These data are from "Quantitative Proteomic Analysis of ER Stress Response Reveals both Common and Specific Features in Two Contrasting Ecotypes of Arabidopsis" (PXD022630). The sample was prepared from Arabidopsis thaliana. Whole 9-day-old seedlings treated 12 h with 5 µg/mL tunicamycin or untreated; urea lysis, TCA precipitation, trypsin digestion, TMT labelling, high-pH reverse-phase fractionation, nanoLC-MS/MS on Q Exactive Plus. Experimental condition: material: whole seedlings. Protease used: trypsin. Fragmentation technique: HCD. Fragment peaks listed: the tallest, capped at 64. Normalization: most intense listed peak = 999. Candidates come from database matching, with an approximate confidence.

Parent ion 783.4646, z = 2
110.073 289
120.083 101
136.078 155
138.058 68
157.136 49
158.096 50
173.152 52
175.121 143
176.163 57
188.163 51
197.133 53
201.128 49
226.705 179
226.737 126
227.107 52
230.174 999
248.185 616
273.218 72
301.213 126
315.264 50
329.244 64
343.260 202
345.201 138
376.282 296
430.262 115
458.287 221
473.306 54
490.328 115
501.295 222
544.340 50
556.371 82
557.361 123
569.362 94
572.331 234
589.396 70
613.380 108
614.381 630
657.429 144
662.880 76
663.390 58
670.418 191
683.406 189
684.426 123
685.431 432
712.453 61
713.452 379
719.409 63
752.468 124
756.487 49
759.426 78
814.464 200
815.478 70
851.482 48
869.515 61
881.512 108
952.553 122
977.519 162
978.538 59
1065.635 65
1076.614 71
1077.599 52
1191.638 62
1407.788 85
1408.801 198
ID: [+229.1629]-AEALAEYVNK[+229.1629] (confidence 99%)
Modified residues: a TMT 6/10/11-plex tag on the N-terminus and a TMT 6/10/11-plex tag on K10
Molecular formula: C65[13C]8H118N14[15N]2O21
Bond coverage: 9 of 9
Precursor neutral mass: 1564.915 Da
Specificity: one end was not made by the enzyme
Residues the ladder does not order: none
Fragment matches: [(376.282, "y1 +K[+229.1629]"), (490.328, "y2 +N"), (589.396, "y3 +V"), (752.468, "y4 +Y"), (881.512, "y5 +E"), (952.553, "y6 +A"), (1065.635, "y7 +L"), (301.213, "b1 +[+229.1629]-A"), (430.262, "b2 +E"), (501.295, "b3 +A"), (614.381, "b4 +L"), (685.431, "b5 +A"), (814.464, "b6 +E"), (977.519, "b7 +Y"), (1076.614, "b8 +V"), (273.218, "a1"), (473.306, "a3"), (657.429, "a5"), (136.078, "Imm-Y"), (230.174, "whole tag"), (815.478, "b6 M+1"), (978.538, "b7 M+1"), (1077.599, "b8 M+1")]